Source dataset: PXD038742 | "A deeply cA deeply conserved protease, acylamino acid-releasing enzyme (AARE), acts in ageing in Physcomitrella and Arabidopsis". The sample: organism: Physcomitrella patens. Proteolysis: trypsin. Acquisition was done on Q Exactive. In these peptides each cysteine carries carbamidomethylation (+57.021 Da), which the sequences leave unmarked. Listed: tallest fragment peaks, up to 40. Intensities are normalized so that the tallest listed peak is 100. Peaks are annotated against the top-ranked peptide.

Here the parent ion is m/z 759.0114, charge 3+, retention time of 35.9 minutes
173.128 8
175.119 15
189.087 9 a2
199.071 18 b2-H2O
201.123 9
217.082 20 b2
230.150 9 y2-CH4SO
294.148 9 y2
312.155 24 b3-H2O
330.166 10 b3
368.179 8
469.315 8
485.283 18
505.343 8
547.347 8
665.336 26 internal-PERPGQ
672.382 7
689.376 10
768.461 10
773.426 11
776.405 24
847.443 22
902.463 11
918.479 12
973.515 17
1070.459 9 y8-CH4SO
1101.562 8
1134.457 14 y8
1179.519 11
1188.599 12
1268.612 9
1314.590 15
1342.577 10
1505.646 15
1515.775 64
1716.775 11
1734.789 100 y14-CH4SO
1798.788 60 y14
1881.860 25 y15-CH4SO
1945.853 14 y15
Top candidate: ESLFPERPGQPECQYYM(ox)K - probable, 90%
Modifications: oxidation on M17
Calculated mass: 2274.0085 Da
From protein: C3H1-type domain-containing protein (LOC112278079, A0A2K1ICS8)
Position in protein: 229-246
Order not shown by the fragments: E1-S2, P5-Q10, P11-Y16, M17-K18